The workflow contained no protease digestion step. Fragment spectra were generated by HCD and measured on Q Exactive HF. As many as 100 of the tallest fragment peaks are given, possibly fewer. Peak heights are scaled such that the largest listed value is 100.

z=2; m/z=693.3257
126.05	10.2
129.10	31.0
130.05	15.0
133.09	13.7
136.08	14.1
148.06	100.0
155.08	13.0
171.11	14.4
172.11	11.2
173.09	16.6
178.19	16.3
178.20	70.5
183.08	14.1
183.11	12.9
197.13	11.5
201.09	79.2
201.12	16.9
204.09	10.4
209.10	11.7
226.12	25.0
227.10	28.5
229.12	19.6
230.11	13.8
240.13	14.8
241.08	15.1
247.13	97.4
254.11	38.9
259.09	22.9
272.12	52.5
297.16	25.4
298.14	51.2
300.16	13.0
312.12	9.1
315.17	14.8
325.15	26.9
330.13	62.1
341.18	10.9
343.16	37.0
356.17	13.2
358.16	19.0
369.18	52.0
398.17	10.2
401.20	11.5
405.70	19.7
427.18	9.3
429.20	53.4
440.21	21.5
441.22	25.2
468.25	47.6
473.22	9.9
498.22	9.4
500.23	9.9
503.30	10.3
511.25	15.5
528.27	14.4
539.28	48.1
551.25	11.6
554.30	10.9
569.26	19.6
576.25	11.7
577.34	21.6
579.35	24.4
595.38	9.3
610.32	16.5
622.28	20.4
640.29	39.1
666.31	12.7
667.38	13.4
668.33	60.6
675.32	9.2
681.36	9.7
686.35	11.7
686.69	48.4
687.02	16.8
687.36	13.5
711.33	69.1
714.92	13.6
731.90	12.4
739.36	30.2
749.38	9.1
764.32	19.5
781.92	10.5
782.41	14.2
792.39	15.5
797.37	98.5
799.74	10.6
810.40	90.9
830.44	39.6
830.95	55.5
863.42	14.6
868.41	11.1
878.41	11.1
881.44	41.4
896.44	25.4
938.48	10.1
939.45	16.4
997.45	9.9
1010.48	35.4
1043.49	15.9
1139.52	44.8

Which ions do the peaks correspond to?
148.06 (y1), 247.13 (y2), 810.40 (b9), 201.09 (b2), 711.33 (b8), 330.13 (internal-AEE), 429.20 (internal-VAEE), 272.12 (b3), 369.18 (internal-AAPE), 298.14 (internal-APE), 539.28 (internal-PEAAVA), 468.25 (internal-PEAAV), 1139.52 (b12), 881.44 (b10), 640.29 (b7), 254.11 (b3-H2O), 343.16 (b4), 1010.48 (b11), 325.15 (b4-H2O), 440.21 (b5), 622.28 (b7-H2O), 569.26 (b6), 229.12 (y2-H2O), 358.16 (y3-H2O), 173.09 (a2), 1043.49 (y10), 792.39 (b9-H2O), 130.05 (y1-H2O), 240.13 (internal-AAP), 315.17 (a4), 863.42 (b10-H2O), 183.08 (b2-H2O), 300.16 (internal-VAE), 576.25 (y5), 551.25 (b6-H2O), 675.32 (y6), 312.12 (internal-AEE-H2O)

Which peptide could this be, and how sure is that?
EAAAPEAAVAEEVE
Match probability: 0.99

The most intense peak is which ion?
The peak at m/z 148.06 is assigned to y1, which represents the last residue (E), charge 1+.

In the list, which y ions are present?
y1, y2, y5, y6 and y10.